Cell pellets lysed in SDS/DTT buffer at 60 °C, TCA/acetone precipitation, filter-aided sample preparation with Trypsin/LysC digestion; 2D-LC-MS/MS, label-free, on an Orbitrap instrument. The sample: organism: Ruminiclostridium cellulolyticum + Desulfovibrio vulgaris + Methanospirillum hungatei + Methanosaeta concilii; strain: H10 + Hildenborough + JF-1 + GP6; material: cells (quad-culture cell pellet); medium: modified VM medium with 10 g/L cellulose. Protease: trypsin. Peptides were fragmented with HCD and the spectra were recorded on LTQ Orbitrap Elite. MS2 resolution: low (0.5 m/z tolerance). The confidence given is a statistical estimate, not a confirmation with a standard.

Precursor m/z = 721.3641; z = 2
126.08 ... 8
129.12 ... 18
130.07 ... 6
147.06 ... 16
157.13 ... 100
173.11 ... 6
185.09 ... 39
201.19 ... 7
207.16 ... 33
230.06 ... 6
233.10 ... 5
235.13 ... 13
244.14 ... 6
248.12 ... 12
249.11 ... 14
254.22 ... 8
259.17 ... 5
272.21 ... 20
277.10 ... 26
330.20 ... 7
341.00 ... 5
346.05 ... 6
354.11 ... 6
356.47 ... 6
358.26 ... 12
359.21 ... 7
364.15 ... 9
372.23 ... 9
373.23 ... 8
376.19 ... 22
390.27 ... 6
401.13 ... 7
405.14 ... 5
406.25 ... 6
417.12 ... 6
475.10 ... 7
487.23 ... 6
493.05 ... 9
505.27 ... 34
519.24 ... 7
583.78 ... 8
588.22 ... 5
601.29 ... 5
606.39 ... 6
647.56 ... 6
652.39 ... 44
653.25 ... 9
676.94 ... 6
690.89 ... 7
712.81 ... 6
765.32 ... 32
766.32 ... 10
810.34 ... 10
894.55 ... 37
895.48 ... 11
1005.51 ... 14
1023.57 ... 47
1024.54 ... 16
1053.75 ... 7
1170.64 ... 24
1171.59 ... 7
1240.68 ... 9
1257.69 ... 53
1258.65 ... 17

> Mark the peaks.
129.12 y1-H2O
147.06 y1
157.13 a2
185.09 b2
230.06 y2-H2O
244.14 a3
248.12 y2
254.22 b3-H2O
272.21 b3
358.26 y3-H2O
376.19 y3
401.13 b4-H2O
487.23 y4-H2O
505.27 y4
652.39 y5
653.25 y5 iso1
765.32 y6
766.32 y6 iso1
894.55 y7
895.48 y7 iso1
1005.51 y8-H2O
1023.57 y8
1024.54 y8 iso1
1170.64 y9
1171.59 y9 iso1
1240.68 y10-NH3
1257.69 y10
1258.65 y10 iso1

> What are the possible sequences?
ALSFEELFEQTK
Confidence: high